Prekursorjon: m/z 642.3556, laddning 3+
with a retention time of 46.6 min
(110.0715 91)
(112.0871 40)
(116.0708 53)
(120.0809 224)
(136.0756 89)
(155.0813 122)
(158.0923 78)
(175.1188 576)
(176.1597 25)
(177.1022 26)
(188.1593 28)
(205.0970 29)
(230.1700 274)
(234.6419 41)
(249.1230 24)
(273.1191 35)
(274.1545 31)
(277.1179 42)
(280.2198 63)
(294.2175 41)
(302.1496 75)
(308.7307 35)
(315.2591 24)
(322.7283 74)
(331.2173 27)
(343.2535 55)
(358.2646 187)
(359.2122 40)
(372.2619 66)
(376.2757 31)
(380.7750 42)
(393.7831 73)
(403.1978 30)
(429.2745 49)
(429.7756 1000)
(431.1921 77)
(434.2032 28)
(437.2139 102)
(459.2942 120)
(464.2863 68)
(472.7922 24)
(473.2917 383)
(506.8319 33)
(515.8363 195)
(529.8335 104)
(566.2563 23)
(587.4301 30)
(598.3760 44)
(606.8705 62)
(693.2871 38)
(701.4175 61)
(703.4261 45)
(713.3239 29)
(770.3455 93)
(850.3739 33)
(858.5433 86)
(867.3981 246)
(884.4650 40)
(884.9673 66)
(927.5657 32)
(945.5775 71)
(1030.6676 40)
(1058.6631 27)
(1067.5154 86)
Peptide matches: {"[TMT6plex]-K[TMT6plex]GVDSIPGFEFDR": 0.99}
Mods: a TMT 6/10/11-plex tag on the N-terminus and a TMT 6/10/11-plex tag on K1
Chemical formula: C82[13C]8H139N19[15N]2O25
Theoretical neutral mass: 1924.0460 Da
Mass error: -0.5 ppm
Bond coverage: 11 of 12
From protein: Aminopeptidase B (Rnpep, Q8VCT3)
Taxon: Mus musculus
Measured neutral mass: 1924.045 Da
Order not fixed by the main ion series: F11-D12
Peaks accounted for:
m/z 112.0871: immonium R-NH3
m/z 120.0809: immonium F
m/z 155.0813: internal PG
m/z 158.0923: y1-NH3
m/z 175.1188: y1
m/z 177.1022: internal GF-CO
m/z 205.0970: internal GF
m/z 230.1700: tag ion
m/z 249.1230: internal FE-CO
m/z 273.1191: y2-NH3
m/z 277.1179: internal FE
m/z 294.2175: b1^2
m/z 302.1496: internal PGF
m/z 322.7283: b2^2
m/z 372.2619: b3^2
m/z 429.7756: b4^2
m/z 431.1921: internal PGFE
m/z 434.2032: y7^2
m/z 437.2139: y3
m/z 464.2863: b5-H2O^2
m/z 473.2917: b5^2
m/z 529.8335: b6^2
m/z 566.2563: y4
m/z 587.4301: b1
m/z 606.8705: b8^2
m/z 693.2871: internal PGFEFD
m/z 713.3239: y5
m/z 770.3455: y6
m/z 850.3739: y7-NH3
m/z 858.5433: b4
m/z 867.3981: y7
m/z 927.5657: b5-H2O
m/z 945.5775: b5
m/z 1030.6676: a6
m/z 1058.6631: b6
m/z 1067.5154: y9

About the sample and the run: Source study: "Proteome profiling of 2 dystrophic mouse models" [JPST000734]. Sample organism: Mus musculus. The sample was digested using trypsin. MS2 spectra: HCD, acquired on Q Exactive.